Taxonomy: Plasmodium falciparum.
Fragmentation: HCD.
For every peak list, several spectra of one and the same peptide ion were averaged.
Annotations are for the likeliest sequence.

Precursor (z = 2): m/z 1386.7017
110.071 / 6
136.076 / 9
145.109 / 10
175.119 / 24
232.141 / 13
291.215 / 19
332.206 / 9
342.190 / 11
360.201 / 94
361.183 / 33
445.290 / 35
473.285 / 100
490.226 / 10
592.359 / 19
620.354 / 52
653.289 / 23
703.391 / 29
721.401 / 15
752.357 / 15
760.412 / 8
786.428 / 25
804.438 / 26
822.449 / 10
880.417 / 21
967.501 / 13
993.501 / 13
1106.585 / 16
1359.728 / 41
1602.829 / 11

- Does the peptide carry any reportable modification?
  Yes. To be listed: an iTRAQ 4-plex tag on the N-terminus.

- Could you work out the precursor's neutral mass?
  Take the m/z, subtract 1.00728, multiply what remains by 2, and you get 2771.389 Da.

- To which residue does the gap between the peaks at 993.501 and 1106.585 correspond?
  The spacing of 113.084 matches leucine or isoleucine (L/I), whose residue mass is 113.084.

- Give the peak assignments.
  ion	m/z
immonium Y	136.08
intact tag	145.11
y1	175.12
b1	232.14
a2	332.21
b2-H2O	342.19
b2	360.20
y3	361.18
a3	445.29
b3	473.29
y4	490.23
a4	592.36
b4	620.35
y5	653.29
b5-H2O	703.39
b5	721.40
y6	752.36
b6-H2O	804.44
b6	822.45
y7	880.42
b7-H2O	967.50
y8	993.50
y9	1106.59
y12	1359.73

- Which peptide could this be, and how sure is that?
  [+144.1021]-SQIFTTYADNQPGVLIQVYEGER
Match confidence: 99%

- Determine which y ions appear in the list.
  y1, y3, y4, y5, y6, y7, y8, y9 and y12.

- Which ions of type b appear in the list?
  b1, b2, b3, b4, b5 and b6.

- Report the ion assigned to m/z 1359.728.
  The annotation at m/z 1359.728 is y12, which stands for the last 12 residues (PGVLIQVYEGER), charge 1+.